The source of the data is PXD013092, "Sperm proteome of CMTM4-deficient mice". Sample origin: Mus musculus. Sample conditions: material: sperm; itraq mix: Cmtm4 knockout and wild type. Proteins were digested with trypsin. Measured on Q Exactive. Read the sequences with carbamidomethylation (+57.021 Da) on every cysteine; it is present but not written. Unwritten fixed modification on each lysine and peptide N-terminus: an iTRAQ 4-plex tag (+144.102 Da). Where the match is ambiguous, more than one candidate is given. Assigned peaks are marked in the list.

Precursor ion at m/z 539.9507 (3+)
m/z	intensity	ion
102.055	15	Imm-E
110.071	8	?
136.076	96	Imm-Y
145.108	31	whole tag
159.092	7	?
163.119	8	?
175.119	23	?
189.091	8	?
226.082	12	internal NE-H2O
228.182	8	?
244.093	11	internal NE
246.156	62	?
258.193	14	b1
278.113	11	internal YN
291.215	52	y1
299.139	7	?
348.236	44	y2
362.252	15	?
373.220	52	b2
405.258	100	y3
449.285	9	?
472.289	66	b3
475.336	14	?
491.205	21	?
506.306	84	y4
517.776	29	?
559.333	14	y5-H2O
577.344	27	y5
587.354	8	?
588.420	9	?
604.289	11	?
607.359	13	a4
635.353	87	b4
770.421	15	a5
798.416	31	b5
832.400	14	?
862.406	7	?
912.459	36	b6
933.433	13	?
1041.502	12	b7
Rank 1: IS(+27.99)VYYNEATGGK
Reliability: good
Monoisotopic mass: 1616.8290 Da
Precursor error: +0.8 ppm
Share of listed intensity explained: 75%
Protein match: Tubulin beta-5 chain (Tubb5, P99024)
Residues: 47-58
Organism: Mus musculus
Measured neutral mass: 1616.830 Da
Order taken from the database: none